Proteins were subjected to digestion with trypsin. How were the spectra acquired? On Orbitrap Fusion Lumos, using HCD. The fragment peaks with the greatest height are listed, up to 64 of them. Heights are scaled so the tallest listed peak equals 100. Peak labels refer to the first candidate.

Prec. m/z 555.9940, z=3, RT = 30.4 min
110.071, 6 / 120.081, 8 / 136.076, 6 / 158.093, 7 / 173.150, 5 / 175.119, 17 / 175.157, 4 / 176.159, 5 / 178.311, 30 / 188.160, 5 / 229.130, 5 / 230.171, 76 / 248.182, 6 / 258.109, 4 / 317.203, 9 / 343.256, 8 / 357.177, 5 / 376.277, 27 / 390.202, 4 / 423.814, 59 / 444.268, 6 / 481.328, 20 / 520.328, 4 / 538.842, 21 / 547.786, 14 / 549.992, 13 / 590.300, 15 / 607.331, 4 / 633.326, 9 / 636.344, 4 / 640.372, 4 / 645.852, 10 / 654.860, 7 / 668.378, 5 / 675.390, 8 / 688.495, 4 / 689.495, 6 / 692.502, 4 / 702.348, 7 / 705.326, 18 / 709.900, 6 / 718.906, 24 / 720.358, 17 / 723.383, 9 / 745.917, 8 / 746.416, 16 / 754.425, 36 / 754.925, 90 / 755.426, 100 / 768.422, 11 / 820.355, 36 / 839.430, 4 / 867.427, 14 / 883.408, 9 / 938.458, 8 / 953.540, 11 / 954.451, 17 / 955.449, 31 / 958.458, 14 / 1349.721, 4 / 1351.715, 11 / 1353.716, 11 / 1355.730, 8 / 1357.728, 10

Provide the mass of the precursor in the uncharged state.
By the relation M = (m/z − 1.00728) × 3, M is 1664.960 Da.

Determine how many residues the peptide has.
Its length is 9 residues.

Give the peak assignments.
230.171 [whole tag]; 423.814 [y3(2+)]; 820.355 [b6]; 376.277 [y1]; 538.842 [y5(2+)]; 481.328 [y4(2+)]; 705.326 [b5]; 590.300 [b4]; 549.992 [precursor-H2O(3+)]; 645.852 [b8(2+)]; 317.203 [b1]; 675.390 [y8(2+)]

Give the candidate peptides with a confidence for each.
(tmt)-SASDDDLK(tmt)K(tmt)
P(correct): 0.99
Further peaks fit a co-eluting peptide: (tmt)-C(cam)SGVSFAR, 2+, precursor 556.79. Ions: 175.119 [y1]; 633.326 [b4]; 636.344 [y6]; 720.358 [b5]; 723.383 [y7]; 867.427 [b6]; 938.458 [b7]